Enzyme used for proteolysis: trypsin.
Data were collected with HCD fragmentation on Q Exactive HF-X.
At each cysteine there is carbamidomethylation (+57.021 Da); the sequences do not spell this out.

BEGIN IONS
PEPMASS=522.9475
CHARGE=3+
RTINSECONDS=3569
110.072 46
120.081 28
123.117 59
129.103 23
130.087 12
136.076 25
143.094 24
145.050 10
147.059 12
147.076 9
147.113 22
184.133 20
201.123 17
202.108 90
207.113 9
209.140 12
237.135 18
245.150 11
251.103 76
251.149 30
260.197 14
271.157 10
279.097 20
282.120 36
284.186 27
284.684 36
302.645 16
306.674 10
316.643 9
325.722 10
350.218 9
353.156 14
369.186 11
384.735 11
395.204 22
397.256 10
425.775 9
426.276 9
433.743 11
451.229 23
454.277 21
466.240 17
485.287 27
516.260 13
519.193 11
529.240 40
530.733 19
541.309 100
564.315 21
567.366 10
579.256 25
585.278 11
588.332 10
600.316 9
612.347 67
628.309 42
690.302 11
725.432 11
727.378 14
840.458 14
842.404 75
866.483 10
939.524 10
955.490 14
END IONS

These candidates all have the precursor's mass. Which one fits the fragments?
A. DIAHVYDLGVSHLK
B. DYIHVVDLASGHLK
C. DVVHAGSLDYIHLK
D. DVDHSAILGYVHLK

Best fit: B

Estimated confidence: almost certain
Matched peaks:
mz,ion
147.11,y1
260.20,y2
397.26,y3
454.28,y4
541.31,y5
271.16,y5^2
612.35,y6
306.67,y6^2
725.43,y7
840.46,y8
939.52,y9
588.33,y11^2
279.10,b2
529.24,b4
628.31,b5
727.38,b6
842.40,b7
955.49,b8
129.10,y1-H2O
130.09,y1-NH3
251.10,a2
600.32,a5
209.14,int HV-CO
237.14,int HV
251.15,int IH
282.12,int SGH
350.22,int IHV
353.16,int ASGH
395.20,int SGHL
451.23,int HVVD
110.07,immonium H
136.08,immonium Y